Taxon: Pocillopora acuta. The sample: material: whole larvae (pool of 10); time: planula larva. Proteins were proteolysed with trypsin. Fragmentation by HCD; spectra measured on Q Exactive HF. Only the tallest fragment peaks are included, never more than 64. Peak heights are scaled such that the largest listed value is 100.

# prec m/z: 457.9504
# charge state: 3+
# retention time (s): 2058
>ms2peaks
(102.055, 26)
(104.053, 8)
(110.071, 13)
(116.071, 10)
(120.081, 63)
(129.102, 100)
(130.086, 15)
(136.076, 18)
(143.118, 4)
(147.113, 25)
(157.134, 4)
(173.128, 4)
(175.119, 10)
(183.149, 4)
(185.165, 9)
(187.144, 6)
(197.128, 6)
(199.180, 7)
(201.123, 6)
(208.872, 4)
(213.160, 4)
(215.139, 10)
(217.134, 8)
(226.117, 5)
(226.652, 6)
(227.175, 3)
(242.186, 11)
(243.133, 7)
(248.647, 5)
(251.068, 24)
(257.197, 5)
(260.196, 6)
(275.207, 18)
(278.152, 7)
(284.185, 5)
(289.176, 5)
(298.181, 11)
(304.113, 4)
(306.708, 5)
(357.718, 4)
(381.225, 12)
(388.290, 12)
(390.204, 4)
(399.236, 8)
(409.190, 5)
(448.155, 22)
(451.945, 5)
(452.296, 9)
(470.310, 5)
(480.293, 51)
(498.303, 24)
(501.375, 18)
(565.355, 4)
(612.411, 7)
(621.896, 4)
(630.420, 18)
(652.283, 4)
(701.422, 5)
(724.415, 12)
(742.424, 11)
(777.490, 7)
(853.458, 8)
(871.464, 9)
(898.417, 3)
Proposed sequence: ELRVPFELLKK
Confidence: firm, 99%
Modified residues: none
Calculated mass: 1370.8286 Da
Precursor mass error: +0.6 ppm
Cleavages seen: 10 of 10
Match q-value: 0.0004
Source protein: pyridoxal 5'-phosphate synthase (glutamine hydrolyzing) (PMEA_00003947, A0AAU9WG96)
Location: 225-235
Ions assigned:
* 102.055 = a1
* 120.081 = imm F
* 129.102 = y1-H2O
* 130.086 = y1-NH3
* 147.113 = y1
* 197.128 = int VP
* 199.180 = int LL-CO
* 215.139 = a2
* 227.175 = int LL
* 242.186 = int LK
* 243.133 = b2
* 257.197 = y2-H2O
* 275.207 = y2
* 289.176 = b5-H2O++
* 298.181 = b5++
* 306.708 = y5-H2O++
* 381.225 = b3-H2O
* 388.290 = y3
* 390.204 = int FEL
* 399.236 = b3
* 451.945 = prec-H2O+++
* 470.310 = a4
* 480.293 = b4-H2O
* 498.303 = b4
* 501.375 = y4
* 565.355 = y9++
* 612.411 = y5-H2O
* 621.896 = y10++
* 630.420 = y5
* 724.415 = b6-H2O
* 742.424 = b6
* 777.490 = y6
* 853.458 = b7-H2O
* 871.464 = b7